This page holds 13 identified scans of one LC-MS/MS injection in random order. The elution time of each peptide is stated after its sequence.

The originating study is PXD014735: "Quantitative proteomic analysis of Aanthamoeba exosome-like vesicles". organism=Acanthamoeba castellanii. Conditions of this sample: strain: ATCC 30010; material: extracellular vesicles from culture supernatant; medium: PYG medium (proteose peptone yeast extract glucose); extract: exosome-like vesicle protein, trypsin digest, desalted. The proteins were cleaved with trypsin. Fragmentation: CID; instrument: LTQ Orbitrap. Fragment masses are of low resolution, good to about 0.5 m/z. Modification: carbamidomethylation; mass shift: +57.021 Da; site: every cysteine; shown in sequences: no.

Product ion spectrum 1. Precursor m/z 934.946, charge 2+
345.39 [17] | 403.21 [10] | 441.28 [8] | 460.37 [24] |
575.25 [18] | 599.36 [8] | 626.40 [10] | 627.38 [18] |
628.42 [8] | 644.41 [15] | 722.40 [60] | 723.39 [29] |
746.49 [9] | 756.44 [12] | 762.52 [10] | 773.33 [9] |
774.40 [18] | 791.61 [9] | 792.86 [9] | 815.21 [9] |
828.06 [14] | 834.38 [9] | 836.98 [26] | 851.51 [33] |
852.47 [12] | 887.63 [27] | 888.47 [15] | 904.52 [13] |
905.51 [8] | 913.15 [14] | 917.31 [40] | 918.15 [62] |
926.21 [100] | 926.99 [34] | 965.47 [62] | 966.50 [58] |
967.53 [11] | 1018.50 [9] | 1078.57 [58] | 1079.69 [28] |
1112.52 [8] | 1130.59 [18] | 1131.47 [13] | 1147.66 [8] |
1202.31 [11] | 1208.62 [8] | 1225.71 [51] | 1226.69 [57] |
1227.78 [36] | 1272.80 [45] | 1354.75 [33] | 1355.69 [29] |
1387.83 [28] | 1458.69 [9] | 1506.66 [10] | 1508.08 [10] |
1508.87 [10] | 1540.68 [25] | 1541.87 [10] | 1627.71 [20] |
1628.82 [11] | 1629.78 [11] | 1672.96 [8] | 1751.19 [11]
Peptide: QLSWEFLNEFDDVAR
Reliability: very high
Not ruled out: nothing close
Identified fragments: 345.39: y3, 460.37: y4, 575.25: y5, 626.40: b5-H2O, 627.38: b5-NH3, 628.42: b5-NH3 13C, 644.41: b5, 722.40: y6, 723.39: y6 13C, 773.33: b6-H2O, 774.40: b6-NH3, 791.61: b6, 834.38: y7-NH3, 851.51: y7, 852.47: y7 13C, 904.52: b7, 905.51: b7 13C, 926.21: precursor-H2O^2, 965.47: y8, 1018.50: b8, 1078.57: y9, 1079.69: y9 13C, 1130.59: b9-NH3, 1131.47: b9-NH3 13C, 1147.66: b9, 1208.62: y10-NH3, 1225.71: y10, 1354.75: y11, 1355.69: y11 13C, 1506.66: b12-H2O, 1540.68: y12, 1541.87: y12 13C, 1627.71: y13, 1628.82: y13 13C
Eluted at 62.9 min

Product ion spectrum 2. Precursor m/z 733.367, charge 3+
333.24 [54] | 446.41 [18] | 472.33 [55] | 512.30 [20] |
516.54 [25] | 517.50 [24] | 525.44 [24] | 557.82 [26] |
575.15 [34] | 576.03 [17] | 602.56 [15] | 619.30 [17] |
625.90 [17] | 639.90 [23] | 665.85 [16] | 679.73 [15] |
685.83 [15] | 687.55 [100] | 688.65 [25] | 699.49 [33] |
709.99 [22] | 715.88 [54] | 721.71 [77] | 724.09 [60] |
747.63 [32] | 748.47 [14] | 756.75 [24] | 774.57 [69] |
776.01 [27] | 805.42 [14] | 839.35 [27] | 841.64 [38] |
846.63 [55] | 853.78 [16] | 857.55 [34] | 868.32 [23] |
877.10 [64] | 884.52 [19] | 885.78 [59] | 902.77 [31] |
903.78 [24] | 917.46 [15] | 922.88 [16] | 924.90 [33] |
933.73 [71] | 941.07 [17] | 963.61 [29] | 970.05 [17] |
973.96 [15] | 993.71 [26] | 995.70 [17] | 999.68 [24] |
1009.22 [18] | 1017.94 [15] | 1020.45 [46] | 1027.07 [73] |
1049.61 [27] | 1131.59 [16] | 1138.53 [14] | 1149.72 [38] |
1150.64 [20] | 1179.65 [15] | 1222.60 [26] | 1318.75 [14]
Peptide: SLTGAGNANAYEFQSGLAIWK
Reliability: very high
Not ruled out: nothing close
Identified fragments: 333.24: y2, 446.41: y3, 525.44: y9^2, 575.15: b12^2, 639.90: b13-H2O^2, 687.55: y6, 688.65: y6 13C, 747.63: b15-H2O^2, 756.75: b15^2, 774.57: y7, 776.01: b16-H2O^2, 841.64: b17^2, 857.55: b10, 877.10: b18^2, 902.77: y8, 933.73: b19^2, 999.68: y19^2, 1020.45: b11, 1049.61: y9, 1131.59: b12-H2O, 1149.72: b12, 1150.64: b12 13C
Eluted at 55.9 min

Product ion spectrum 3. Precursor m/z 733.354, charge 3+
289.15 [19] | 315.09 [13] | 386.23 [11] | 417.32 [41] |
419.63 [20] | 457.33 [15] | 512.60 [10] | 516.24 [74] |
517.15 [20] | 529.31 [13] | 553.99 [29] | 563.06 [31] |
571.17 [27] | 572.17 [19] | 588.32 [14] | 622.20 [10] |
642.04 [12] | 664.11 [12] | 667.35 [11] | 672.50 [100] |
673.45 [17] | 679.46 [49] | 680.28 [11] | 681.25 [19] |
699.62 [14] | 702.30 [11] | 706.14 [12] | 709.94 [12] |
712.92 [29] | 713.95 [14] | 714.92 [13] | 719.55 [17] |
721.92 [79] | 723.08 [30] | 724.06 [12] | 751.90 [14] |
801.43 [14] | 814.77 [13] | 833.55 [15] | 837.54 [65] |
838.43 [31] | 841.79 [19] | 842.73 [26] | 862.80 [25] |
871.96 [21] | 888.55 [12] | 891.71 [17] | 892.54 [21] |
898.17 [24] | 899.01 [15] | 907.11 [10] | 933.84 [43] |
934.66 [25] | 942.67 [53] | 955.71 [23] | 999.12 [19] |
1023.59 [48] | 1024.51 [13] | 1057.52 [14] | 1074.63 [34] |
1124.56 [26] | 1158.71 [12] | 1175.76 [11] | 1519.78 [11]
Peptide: SNIAANTESSVTWTGYVQNR
Reliability: very high
Not ruled out: nothing close
Identified fragments: 289.15: y2, 386.23: b4, 417.32: y3, 457.33: b5, 512.60: y8^2, 516.24: y4, 517.15: y4 13C, 563.06: y9^2, 588.32: b12^2, 672.50: b7 or b13-H2O^2, 679.46: y5, 680.28: y5 13C, 699.62: y12^2, 801.43: b8, 814.77: y14^2, 837.54: y7, 838.43: y7 13C, 888.55: b9, 891.71: b17^2, 898.17: y16-H2O^2, 907.11: y16^2, 942.67: y17^2, 955.71: b18^2, 999.12: y18^2, 1023.59: y8, 1024.51: y8 13C, 1057.52: b11-NH3, 1074.63: b11, 1124.56: y9, 1175.76: b12, 1519.78: b15
Eluted at 42.8 min

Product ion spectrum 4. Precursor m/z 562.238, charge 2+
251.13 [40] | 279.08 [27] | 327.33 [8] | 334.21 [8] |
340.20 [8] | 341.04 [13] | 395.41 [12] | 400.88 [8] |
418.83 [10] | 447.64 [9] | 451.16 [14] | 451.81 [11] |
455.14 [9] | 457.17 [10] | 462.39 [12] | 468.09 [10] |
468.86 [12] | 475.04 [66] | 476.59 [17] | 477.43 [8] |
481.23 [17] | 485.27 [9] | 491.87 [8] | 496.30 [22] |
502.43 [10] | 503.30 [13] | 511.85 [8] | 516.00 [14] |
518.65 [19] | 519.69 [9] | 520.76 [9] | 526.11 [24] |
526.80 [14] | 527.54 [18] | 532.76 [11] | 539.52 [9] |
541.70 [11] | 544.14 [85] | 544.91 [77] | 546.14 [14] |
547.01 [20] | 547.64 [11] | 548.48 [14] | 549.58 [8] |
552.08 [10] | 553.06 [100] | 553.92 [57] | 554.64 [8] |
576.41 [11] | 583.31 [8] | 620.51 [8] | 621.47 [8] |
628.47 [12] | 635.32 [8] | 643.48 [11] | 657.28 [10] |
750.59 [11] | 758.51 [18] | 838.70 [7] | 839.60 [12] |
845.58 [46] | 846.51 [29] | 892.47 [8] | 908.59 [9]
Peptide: DYSDFTYGR
Reliability: very high
Not ruled out: nothing close
Identified fragments: 251.13: a2, 279.08: b2, 395.41: y3, 481.23: b4, 496.30: y4, 553.06: precursor-H2O^2, 628.47: b5, 643.48: y5, 758.51: y6, 845.58: y7, 846.51: y7 13C, 892.47: b7
Eluted at 34.0 min

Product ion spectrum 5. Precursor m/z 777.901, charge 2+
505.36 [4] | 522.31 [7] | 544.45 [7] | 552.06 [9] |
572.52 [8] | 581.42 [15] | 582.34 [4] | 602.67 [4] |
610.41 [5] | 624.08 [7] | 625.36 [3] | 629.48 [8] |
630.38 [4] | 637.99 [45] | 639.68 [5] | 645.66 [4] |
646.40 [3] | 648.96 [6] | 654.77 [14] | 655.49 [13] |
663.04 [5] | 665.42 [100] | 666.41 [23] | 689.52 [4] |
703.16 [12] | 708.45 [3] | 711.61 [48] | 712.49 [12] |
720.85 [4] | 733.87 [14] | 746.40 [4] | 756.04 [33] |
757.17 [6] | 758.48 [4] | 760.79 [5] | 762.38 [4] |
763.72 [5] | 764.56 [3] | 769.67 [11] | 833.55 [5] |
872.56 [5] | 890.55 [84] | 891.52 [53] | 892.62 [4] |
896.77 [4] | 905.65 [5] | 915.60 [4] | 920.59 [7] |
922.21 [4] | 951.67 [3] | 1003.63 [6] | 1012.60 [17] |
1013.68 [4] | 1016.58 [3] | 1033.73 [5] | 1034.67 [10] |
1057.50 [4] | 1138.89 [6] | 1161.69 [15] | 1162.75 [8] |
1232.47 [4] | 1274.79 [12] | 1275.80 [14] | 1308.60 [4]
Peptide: WHDLIPASLQIFD
Reliability: very high
Not ruled out: nothing close
Identified fragments: 505.36: y4-NH3, 522.31: y4, 581.42: b10^2, 637.99: b11^2, 665.42: b5, 666.41: b5 13C, 711.61: b12^2, 762.38: b6, 833.55: b7, 872.56: y8-H2O, 890.55: y8, 891.52: y8 13C, 920.59: b8, 1003.63: y9, 1033.73: b9, 1161.69: b10, 1162.75: b10 13C, 1274.79: b11
Eluted at 62.6 min

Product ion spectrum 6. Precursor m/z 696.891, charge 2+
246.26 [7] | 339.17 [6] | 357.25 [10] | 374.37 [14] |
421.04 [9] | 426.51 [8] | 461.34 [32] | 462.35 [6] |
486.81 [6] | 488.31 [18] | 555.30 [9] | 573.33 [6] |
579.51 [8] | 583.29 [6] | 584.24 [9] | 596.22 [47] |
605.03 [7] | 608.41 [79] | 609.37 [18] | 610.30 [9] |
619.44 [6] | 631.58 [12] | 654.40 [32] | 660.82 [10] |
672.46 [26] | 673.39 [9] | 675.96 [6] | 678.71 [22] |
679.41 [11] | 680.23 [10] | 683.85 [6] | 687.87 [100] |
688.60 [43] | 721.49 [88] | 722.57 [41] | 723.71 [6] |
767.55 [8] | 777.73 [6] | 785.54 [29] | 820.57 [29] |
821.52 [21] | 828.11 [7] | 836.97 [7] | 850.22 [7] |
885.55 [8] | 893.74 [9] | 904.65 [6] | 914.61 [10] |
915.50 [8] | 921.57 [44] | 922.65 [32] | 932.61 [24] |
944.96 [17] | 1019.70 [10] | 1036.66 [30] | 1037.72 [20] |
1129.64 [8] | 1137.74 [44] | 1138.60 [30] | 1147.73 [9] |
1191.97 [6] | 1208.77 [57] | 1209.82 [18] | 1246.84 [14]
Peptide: IAATDTVLFSGAVK
Reliability: very high
Not ruled out: nothing close
Identified fragments: 246.26: y2, 339.17: b4-H2O, 357.25: b4, 374.37: y4, 461.34: y5, 462.35: y5 13C, 555.30: b6-H2O, 573.33: b6, 605.03: y12^2, 608.41: y6, 609.37: y6 13C, 631.58: y13-H2O^2, 654.40: b7-H2O, 672.46: b7, 673.39: b7 13C, 687.87: precursor-H2O^2, 721.49: y7, 722.57: y7 13C, 767.55: b8-H2O, 785.54: b8, 820.57: y8, 914.61: b9-H2O, 921.57: y9, 922.65: y9 13C, 932.61: b9, 1019.70: b10, 1036.66: y10, 1037.72: y10 13C, 1129.64: b12-H2O, 1137.74: y11, 1138.60: y11 13C, 1147.73: b12, 1208.77: y12, 1209.82: y12 13C, 1246.84: b13
Eluted at 46.1 min

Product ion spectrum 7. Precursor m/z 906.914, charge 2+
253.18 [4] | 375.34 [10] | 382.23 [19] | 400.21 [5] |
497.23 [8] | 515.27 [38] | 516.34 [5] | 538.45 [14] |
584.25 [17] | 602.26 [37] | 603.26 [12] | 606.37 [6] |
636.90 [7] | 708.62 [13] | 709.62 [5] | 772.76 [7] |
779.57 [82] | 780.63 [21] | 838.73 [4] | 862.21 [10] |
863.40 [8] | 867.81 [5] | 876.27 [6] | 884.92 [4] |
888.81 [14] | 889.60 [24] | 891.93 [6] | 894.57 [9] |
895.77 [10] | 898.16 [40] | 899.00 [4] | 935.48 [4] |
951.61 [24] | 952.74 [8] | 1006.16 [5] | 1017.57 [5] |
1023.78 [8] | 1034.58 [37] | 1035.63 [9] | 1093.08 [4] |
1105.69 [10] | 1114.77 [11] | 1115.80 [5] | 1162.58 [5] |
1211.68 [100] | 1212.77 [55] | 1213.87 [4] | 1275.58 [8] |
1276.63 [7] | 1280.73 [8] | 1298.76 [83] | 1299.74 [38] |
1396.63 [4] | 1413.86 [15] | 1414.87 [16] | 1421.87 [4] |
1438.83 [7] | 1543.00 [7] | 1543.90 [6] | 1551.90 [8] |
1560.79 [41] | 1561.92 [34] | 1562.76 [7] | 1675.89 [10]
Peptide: HDFDSPYGDAGLYLSR
Reliability: very high
Not ruled out: nothing close
Identified fragments: 253.18: b2, 375.34: y3, 382.23: b3-H2O, 400.21: b3, 497.23: b4-H2O, 515.27: b4, 516.34: b4 13C, 538.45: y4, 584.25: b5-H2O, 602.26: b5, 603.26: b5 13C, 606.37: y11^2, 708.62: y6, 709.62: y6 13C, 779.57: y7, 780.63: y7 13C, 838.73: y15^2, 862.21: b7, 894.57: y8, 898.16: precursor-H2O^2, 951.61: y9, 952.74: y9 13C, 1034.58: b9, 1035.63: b9 13C, 1105.69: b10, 1114.77: y10, 1115.80: y10 13C, 1162.58: b11, 1211.68: y11, 1212.77: y11 13C, 1275.58: b12, 1276.63: b12 13C, 1280.73: y12-H2O, 1298.76: y12, 1299.74: y12 13C, 1396.63: y13-NH3, 1413.86: y13, 1414.87: y13 13C, 1438.83: b13, 1543.00: y14-H2O, 1551.90: b14, 1560.79: y14, 1561.92: y14 13C, 1675.89: y15
Eluted at 45.2 min

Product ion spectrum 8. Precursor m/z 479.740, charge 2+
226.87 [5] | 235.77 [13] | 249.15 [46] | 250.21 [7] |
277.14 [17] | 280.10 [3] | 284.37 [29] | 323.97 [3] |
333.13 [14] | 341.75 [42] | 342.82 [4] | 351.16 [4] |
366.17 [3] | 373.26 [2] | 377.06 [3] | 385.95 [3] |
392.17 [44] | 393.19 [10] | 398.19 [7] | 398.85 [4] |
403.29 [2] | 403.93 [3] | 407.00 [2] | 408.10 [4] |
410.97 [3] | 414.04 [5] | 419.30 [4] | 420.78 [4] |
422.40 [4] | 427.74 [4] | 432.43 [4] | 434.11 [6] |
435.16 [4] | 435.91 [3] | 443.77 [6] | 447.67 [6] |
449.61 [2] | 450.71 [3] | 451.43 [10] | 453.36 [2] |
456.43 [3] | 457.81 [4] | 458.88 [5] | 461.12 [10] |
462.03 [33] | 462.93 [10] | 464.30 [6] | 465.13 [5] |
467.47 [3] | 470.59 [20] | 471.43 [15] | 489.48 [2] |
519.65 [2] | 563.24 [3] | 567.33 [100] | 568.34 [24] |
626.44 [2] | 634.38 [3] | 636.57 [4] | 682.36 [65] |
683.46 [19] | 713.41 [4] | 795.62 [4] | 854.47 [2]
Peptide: YLDPHSAR
Reliability: very high
Not ruled out: nothing close
Identified fragments: 235.77: y4^2, 249.15: a2, 277.14: b2, 284.37: y5^2, 333.13: y3, 341.75: y6^2, 392.17: b3, 393.19: b3 13C, 470.59: precursor-H2O^2, 567.33: y5, 568.34: y5 13C, 626.44: b5, 682.36: y6, 683.46: y6 13C, 713.41: b6
Eluted at 36.1 min

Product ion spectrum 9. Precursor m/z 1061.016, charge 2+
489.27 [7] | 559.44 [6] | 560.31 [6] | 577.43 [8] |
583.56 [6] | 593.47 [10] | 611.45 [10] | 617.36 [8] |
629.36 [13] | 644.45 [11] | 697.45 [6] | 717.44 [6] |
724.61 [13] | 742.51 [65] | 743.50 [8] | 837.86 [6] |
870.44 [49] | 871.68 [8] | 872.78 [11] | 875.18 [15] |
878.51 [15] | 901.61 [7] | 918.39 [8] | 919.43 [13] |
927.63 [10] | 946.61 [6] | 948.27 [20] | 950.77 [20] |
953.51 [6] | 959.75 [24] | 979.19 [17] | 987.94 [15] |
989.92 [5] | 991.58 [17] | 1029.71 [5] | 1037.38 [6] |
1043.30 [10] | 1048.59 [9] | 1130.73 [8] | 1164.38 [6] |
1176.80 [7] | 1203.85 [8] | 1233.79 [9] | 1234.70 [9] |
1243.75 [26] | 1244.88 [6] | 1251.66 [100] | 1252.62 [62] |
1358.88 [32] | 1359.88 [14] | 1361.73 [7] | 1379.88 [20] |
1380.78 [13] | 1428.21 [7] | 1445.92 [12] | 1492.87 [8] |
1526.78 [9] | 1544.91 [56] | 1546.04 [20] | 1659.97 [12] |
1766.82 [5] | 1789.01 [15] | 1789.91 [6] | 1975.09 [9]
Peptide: LIEGSELKPYLDSVDEEGQ
Reliability: very high
Not ruled out: nothing close
Identified fragments: 559.44: y5-H2O, 577.43: y5, 611.45: b6-H2O, 629.36: b6, 724.61: b7-H2O, 742.51: b7, 743.50: b7 13C, 870.44: b8, 878.51: y8, 948.27: y17^2, 950.77: b17-H2O^2 or b9-NH3, 959.75: b17^2, 991.58: y9, 1130.73: b10, 1243.75: b11, 1244.88: b11 13C, 1251.66: y11, 1252.62: y11 13C, 1358.88: b12, 1359.88: b12 13C, 1361.73: y12-H2O, 1379.88: y12, 1380.78: y12 13C, 1445.92: b13, 1492.87: y13, 1544.91: b14, 1546.04: b14 13C, 1659.97: b15, 1789.01: b16, 1789.91: b16 13C, 1975.09: b18
Eluted at 47.5 min

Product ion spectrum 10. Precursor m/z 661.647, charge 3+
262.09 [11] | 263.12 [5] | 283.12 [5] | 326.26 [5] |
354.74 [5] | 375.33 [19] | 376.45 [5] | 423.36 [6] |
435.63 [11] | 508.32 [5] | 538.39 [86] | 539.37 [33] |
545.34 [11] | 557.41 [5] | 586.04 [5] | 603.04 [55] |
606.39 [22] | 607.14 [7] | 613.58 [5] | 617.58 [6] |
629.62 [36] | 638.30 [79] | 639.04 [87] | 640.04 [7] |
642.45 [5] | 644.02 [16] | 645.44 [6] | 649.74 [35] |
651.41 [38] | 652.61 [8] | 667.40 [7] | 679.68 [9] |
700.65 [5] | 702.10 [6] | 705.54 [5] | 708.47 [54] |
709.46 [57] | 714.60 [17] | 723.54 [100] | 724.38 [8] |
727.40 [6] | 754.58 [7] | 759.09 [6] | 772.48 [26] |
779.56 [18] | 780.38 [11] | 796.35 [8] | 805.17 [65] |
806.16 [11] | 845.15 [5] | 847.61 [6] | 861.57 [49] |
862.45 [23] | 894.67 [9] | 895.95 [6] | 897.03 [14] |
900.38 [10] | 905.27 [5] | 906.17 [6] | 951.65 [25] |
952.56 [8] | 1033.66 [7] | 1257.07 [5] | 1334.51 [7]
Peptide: GLHDFDSPYGDAGLYLSR
Reliability: very high
Not ruled out: nothing close
Identified fragments: 262.09: y2, 326.26: y5^2, 354.74: y6^2, 375.33: y3, 376.45: y3 13C, 423.36: b4, 435.63: b8^2, 538.39: y4, 539.37: y4 13C, 545.34: b10^2, 603.04: b11^2, 606.39: y11^2, 629.62: b12-H2O^2, 638.30: b12^2, 649.74: y12^2, 651.41: y5, 652.61: y5 13C, 708.47: y6, 714.60: b14-H2O^2, 723.54: b14^2, 772.48: b7, 779.56: y7, 780.38: y7 13C, 805.17: b15^2, 861.57: b16^2, 894.67: y8, 895.95: b17-H2O^2, 905.27: b17^2, 951.65: y9, 952.56: y9 13C
Eluted at 47.4 min

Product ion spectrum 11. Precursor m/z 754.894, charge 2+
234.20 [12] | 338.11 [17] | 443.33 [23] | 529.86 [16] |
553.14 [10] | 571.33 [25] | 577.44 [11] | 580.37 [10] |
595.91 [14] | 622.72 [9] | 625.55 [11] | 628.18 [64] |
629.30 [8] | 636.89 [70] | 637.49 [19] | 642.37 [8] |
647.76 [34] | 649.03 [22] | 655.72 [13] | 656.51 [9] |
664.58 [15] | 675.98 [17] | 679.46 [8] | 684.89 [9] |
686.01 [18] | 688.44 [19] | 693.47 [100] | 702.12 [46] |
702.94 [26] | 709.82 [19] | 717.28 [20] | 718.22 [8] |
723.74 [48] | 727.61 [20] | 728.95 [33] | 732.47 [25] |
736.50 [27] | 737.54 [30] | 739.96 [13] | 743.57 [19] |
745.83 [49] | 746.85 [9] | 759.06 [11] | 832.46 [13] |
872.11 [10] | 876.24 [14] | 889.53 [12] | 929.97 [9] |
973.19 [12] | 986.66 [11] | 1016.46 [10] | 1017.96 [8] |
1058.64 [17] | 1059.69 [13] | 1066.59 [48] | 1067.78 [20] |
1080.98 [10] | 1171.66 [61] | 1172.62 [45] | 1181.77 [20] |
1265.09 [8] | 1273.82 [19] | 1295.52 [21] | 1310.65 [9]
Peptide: TLLDPHPNAVITMS
Reliability: very high
Not ruled out: nothing close
Identified fragments: 338.11: y3, 443.33: b4, 636.89: b12^2, 647.76: y12^2, 745.83: precursor-H2O^2, 832.46: y8, 1058.64: b10, 1059.69: b10 13C, 1066.59: y10, 1067.78: y10 13C, 1171.66: b11, 1172.62: b11 13C, 1181.77: y11
Eluted at 46.4 min

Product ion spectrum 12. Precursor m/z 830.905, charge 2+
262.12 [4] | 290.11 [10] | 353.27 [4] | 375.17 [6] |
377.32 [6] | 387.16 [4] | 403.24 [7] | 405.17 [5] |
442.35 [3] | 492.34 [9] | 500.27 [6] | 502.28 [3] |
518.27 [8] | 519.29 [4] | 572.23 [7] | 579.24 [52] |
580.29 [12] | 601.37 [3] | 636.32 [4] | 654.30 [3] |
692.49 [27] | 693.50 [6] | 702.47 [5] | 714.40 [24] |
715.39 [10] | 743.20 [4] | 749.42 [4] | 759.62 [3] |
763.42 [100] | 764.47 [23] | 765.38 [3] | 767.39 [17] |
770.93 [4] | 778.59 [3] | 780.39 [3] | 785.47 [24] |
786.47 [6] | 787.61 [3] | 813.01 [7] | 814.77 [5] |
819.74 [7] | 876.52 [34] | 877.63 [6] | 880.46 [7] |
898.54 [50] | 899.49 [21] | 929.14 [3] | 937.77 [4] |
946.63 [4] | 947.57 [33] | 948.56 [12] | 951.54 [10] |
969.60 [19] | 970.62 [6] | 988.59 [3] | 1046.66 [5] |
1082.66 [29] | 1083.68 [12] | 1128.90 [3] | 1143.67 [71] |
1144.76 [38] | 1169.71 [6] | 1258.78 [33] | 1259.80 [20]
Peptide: SSDIDPVAIAISDDSR
Reliability: very high
Not ruled out: nothing close
Identified fragments: 290.11: b3, 375.17: a4, 377.32: y3, 403.24: b4, 492.34: y4, 500.27: b5-H2O, 518.27: b5, 579.24: y5, 580.29: y5 13C, 692.49: y6, 693.50: y6 13C, 714.40: b7, 715.39: b7 13C, 763.42: y7, 764.47: y7 13C, 767.39: b8-H2O, 785.47: b8, 786.47: b8 13C, 876.52: y8, 877.63: y8 13C, 880.46: b9-H2O, 898.54: b9, 899.49: b9 13C, 947.57: y9, 948.56: y9 13C, 951.54: b10-H2O, 969.60: b10, 970.62: b10 13C, 1046.66: y10, 1082.66: b11, 1083.68: b11 13C, 1143.67: y11, 1144.76: y11 13C, 1169.71: b12, 1258.78: y12, 1259.80: y12 13C
Eluted at 46.8 min

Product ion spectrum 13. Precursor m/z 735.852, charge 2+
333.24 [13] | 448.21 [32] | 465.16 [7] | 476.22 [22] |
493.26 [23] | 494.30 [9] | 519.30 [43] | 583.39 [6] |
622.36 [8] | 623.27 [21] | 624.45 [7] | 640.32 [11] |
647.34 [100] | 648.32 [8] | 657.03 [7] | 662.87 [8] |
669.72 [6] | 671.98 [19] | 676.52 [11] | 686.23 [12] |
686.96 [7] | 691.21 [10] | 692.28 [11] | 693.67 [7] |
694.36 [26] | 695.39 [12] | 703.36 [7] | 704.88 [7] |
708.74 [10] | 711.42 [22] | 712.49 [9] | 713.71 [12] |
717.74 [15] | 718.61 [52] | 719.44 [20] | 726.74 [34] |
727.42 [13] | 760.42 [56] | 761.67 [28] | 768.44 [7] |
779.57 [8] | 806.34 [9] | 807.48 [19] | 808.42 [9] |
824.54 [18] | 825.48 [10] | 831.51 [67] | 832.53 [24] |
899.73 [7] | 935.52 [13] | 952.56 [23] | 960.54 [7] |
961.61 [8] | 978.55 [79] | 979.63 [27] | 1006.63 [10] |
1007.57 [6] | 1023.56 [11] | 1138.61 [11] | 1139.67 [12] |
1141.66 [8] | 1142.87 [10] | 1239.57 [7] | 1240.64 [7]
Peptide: GASNYFALQADTGR
Reliability: very high
Not ruled out: nothing close
Identified fragments: 333.24: y3, 448.21: y4, 465.16: a5, 476.22: b5-NH3, 493.26: b5, 494.30: b5 13C, 519.30: y5, 622.36: b6-H2O, 623.27: b6-NH3, 624.45: b6-NH3 13C, 640.32: b6, 647.34: y6, 648.32: y6 13C, 671.98: y12^2, 694.36: b7-NH3, 695.39: b7-NH3 13C, 711.42: b7, 712.49: b7 13C, 726.74: precursor-H2O^2, 760.42: y7, 806.34: b8-H2O, 807.48: b8-NH3, 808.42: b8-NH3 13C, 824.54: b8, 825.48: b8 13C, 831.51: y8, 832.53: y8 13C, 935.52: b9-NH3, 952.56: b9, 960.54: y9-H2O, 978.55: y9, 979.63: y9 13C, 1023.56: b10, 1138.61: b11, 1141.66: y10, 1239.57: b12, 1240.64: b12 13C
Eluted at 39.9 min